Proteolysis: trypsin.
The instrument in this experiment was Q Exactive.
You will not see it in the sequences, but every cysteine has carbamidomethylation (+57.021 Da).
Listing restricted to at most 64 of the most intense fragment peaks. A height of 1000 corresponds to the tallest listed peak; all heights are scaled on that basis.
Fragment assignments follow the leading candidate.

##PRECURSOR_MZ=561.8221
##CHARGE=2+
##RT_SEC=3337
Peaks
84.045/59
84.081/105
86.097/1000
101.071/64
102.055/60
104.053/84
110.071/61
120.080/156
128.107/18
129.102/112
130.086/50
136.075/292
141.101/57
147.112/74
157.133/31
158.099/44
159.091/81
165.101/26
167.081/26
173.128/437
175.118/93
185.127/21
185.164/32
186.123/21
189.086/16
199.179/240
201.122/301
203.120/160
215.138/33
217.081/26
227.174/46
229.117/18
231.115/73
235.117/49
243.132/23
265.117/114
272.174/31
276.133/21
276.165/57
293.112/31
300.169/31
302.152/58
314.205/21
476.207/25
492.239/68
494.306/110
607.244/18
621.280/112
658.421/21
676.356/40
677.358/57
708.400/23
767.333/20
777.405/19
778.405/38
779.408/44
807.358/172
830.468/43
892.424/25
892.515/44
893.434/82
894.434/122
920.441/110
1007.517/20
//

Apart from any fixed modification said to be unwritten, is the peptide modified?
No, none to report.

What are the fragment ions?
147.112 is y1 +K, 494.306 is y4 +PHI, 708.400 is y6 +VD, 892.515 is y8 +AI, 231.115 is b2 +MV, 302.152 is b3 +A, 129.102 is y1-18, 130.086 is y1-17, 203.120 is a2, 84.081 is imm. K-17, 86.097 is imm. L/I, 104.053 is imm. M, 110.071 is imm. H

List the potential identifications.
MVAIVDPHIK (99%)

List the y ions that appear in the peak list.
y1, y4, y6 and y8.

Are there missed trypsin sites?
No, none.